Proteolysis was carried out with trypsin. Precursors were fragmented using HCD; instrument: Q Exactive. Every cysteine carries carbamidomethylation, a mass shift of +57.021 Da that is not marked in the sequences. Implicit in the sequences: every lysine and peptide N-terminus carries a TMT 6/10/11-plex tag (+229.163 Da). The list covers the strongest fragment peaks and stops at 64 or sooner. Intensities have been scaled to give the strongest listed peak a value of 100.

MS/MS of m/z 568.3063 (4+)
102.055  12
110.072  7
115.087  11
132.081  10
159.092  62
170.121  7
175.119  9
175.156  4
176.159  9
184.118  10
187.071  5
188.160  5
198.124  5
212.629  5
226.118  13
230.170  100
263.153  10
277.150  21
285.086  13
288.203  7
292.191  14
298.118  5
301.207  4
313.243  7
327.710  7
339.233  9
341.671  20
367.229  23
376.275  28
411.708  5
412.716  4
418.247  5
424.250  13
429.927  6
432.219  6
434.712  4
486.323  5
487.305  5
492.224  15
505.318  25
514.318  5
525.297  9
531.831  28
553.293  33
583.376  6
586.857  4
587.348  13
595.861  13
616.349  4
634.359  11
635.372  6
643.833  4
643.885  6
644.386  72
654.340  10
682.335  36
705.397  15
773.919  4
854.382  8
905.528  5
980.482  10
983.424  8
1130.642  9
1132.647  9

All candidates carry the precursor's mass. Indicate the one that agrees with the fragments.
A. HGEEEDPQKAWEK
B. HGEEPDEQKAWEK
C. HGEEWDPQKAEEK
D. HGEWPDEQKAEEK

C fits best.

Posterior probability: 99%
Identified fragments:
y(1)+ +K 376.275
y(2)+ +E 505.318
y(3)+ +E 634.359
y(4)+ +A 705.397
y(5)++ +K 531.831
y(6)++ +Q 595.861
y(7)++ +P 644.386
y(7)+++ 429.927
b(1)+ +H 367.229
b(1)++ 184.118
b(2)+ +G 424.250
b(2)++ 212.629
b(3)+ +E 553.293
b(3)++ 277.150
b(4)+ +E 682.335
b(4)++ 341.671
b(5)++ +W 434.712
b(6)++ +D 492.224
y(2)-H2O+ 487.305
y(3)-H2O+ 616.349
y(6)-H2O++ 586.857
y(6)-NH3++ 587.348
a(1)+ 339.233
a(3)+ 525.297
a(4)+ 654.340
int GE 187.071
int PQ-CO 198.124
int PQ 226.118
int QK 486.323
int PQK 583.376
E immonium 102.055
H immonium 110.072
W immonium 159.092
cleaved tag 230.170